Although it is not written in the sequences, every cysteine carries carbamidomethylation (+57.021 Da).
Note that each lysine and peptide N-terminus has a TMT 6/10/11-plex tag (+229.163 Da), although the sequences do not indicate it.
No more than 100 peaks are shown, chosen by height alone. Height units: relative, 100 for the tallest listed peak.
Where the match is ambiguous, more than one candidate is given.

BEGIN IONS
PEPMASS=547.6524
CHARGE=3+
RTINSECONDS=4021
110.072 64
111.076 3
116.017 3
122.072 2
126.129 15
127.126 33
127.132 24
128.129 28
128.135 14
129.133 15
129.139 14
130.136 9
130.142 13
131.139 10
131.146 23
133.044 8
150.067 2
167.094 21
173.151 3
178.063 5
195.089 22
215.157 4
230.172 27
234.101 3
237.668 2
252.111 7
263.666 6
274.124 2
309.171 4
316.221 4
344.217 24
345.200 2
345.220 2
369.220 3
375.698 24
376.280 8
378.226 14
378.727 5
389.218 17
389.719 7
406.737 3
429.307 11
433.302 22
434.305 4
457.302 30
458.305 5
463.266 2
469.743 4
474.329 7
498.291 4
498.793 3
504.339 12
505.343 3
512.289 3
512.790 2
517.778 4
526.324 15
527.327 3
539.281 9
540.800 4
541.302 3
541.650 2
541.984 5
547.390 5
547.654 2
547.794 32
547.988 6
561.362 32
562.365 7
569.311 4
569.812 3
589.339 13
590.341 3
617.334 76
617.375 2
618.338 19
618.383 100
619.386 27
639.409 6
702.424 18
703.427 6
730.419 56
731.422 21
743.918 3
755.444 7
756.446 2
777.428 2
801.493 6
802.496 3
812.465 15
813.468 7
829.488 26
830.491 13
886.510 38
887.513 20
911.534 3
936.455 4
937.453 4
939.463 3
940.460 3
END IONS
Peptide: NICLVGHGGAGK
Probability correct: 99%
PTMs: only the fixed ones | Elemental formula: C65[13C]8H123N19[15N]2O19S | Precursor mass error: +7.3 ppm | Matched intensity: 83% | Bond coverage: 11 of 11 | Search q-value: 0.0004 | Protein's organism: Desulfitobacterium hafniense | Stretches of unproven order: none
Peak identities: imm. H (110.07); imm. H 13C (111.08); tag reporter (126.13); tag reporter (127.13); tag reporter (127.13); tag reporter (128.13); tag reporter (128.14); tag reporter (129.13); tag reporter (129.14); tag reporter (130.14); tag reporter (130.14); tag reporter (131.14); tag reporter (131.15); imm. C(cam) (133.04); int GH-CO (167.09); int GH (195.09); intact tag (230.17); int GHG (252.11); int IC (274.12); a1 (316.22); b1 (344.22); b1 13C (345.22); y1 (376.28); y6++ (378.23); y6++ 13C (378.73); y7++ (406.74); a2 (429.31); y2 (433.30); y2 13C (434.31); b2 (457.30); b2 13C (458.31); y3 (504.34); y3 13C (505.34); b7++ (512.29); b7++ 13C (512.79); b8++ (540.80); b8++ 13C (541.30); parent-H2O+++ (541.65); parent+++ (547.65); y4 (561.36); y4 13C (562.37); b9++ (569.31); b9++ 13C (569.81); a3 (589.34); a3 13C (590.34); b3 (617.33); b3 13C (618.34); y5 (618.38); y5 13C (619.39); a4 (702.42); a4 13C (703.43); b4 (730.42); b4 13C (731.42); y6 (755.44); y6 13C (756.45); a5 (801.49); a5 13C (802.50); y7 (812.47); y7 13C (813.47); b5 (829.49); b5 13C (830.49); b6 (886.51); b6 13C (887.51); y8 (911.53)

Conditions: The sample material stems from Desulfitobacterium hafniense DCB-2. Sample details: strain: DCB-2; material: cells; extract: OFF-Gel peptide fraction; fraction: 12. enzyme=trypsin. The peptide ions were fragmented by HCD; the mass spectrometer was Orbitrap Fusion Lumos.